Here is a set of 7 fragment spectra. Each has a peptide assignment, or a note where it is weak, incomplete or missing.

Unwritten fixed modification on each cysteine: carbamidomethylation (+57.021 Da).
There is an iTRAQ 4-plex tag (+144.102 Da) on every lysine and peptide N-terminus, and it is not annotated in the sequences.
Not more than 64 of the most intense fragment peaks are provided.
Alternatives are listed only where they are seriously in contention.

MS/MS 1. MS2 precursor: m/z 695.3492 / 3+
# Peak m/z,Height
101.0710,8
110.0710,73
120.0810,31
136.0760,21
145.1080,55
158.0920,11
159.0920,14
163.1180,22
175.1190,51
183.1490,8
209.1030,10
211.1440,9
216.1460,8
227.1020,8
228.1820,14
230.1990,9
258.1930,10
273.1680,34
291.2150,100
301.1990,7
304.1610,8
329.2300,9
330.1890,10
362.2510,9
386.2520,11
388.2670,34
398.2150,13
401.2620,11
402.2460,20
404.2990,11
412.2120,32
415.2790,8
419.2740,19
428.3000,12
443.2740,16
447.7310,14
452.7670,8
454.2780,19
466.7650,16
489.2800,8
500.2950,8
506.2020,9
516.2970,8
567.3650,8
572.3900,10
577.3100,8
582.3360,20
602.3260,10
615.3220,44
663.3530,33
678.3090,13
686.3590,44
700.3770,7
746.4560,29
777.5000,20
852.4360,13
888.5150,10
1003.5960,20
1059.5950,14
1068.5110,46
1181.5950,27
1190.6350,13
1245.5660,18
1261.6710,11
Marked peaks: none
Leading candidate: no peptide assigned

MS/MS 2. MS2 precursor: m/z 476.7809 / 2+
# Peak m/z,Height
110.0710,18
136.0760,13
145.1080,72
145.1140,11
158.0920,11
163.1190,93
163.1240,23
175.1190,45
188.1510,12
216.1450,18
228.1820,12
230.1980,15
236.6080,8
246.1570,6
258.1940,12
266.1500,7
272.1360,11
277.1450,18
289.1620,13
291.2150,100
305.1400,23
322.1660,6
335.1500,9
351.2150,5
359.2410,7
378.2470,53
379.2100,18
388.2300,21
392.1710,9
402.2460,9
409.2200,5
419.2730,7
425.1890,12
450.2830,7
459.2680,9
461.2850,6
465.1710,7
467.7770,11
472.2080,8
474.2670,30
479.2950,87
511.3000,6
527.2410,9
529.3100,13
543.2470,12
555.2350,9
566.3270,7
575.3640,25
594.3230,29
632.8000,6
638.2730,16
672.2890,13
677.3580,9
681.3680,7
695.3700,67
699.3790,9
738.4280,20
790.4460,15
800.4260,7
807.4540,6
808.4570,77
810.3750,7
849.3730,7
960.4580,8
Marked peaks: none
Leading candidate: not identified

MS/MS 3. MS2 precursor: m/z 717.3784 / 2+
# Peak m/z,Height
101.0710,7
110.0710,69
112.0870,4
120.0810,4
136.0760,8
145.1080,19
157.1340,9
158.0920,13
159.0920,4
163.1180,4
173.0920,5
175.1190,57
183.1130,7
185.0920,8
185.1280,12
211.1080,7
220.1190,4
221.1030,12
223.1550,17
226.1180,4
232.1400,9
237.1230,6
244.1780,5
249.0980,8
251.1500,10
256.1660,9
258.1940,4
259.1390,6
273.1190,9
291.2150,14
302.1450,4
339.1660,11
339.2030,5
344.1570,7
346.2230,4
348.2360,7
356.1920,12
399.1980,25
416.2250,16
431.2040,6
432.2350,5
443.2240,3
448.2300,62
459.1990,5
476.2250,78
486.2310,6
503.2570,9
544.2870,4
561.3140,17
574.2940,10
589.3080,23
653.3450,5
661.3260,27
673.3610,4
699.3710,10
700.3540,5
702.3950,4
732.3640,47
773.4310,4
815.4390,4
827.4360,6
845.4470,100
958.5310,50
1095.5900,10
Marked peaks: none
Leading candidate: no peptide assigned

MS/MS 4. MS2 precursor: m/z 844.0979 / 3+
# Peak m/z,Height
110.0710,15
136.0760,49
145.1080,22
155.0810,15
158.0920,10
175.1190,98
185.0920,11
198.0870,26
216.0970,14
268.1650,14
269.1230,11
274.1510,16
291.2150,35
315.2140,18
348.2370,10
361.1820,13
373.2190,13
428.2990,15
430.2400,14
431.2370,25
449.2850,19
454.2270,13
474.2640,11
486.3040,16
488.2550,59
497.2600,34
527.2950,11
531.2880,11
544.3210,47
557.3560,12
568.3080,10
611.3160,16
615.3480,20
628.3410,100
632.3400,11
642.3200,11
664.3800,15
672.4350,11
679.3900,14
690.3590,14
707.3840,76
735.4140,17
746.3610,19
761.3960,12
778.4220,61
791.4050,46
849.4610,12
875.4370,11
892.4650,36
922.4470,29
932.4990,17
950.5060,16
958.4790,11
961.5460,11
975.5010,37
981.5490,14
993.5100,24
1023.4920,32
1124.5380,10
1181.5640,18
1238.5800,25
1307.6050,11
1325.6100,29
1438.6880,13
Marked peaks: none
Leading candidate: unassigned

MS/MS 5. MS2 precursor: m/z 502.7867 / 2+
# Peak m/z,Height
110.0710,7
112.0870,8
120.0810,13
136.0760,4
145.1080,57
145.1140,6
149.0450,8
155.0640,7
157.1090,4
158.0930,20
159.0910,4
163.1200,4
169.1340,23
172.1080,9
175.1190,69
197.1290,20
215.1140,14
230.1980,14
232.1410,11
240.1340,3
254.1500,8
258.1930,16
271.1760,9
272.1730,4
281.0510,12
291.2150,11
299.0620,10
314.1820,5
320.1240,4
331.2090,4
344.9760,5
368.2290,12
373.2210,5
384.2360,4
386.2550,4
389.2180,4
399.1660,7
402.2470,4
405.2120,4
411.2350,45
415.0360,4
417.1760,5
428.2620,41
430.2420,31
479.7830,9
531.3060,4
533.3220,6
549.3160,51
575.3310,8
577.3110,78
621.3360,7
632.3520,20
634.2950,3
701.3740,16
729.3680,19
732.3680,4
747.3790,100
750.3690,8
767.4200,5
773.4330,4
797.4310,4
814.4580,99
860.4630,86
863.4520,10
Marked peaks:
577.31  b4
175.12  y1
145.11  whole tag
549.32  a4
411.24  y4-NH3
428.26  y4
158.09  y1-NH3
215.11  y2-NH3
232.14  y2
271.18  y5++
112.09  immonium R-NH3
254.15  int PVG
314.18  y3-NH3
331.21  y3
773.43  b6
157.11  y1-H2O
Leading candidate: TM(ox)ALPVGR, probability 80%

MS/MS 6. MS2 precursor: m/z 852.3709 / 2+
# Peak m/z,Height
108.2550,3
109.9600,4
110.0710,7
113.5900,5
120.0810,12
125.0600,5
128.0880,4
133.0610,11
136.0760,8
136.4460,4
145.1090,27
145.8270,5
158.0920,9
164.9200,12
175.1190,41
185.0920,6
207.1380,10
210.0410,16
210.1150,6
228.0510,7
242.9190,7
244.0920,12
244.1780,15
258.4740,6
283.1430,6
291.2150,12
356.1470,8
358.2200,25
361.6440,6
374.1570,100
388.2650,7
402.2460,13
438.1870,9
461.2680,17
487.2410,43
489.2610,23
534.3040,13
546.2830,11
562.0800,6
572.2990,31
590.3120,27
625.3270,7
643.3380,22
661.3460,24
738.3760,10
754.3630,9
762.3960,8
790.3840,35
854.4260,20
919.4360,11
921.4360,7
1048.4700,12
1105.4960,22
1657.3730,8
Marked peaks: none
Leading candidate: not identified

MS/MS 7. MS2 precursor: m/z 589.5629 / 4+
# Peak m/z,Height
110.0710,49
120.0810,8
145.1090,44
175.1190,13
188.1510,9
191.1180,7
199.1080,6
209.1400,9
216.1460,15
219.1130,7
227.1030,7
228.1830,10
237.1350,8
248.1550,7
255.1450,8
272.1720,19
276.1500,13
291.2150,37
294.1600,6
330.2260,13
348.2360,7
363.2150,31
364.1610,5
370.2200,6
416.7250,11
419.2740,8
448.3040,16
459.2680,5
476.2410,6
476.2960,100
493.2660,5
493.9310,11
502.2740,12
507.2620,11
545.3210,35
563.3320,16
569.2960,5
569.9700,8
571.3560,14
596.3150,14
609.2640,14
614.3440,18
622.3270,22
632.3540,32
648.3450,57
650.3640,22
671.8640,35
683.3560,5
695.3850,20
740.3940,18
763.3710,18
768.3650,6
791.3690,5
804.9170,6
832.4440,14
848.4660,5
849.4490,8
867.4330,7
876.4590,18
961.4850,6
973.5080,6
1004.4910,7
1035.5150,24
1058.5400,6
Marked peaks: none
Leading candidate: no reliable match

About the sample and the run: This one is from Mus musculus. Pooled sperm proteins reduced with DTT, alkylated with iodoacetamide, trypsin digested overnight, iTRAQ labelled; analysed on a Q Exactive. Recorded for this sample: material: sperm; itraq mix: Cmtm4 knockout and wild type. The enzyme used for digestion was trypsin. Which instrument? Q Exactive.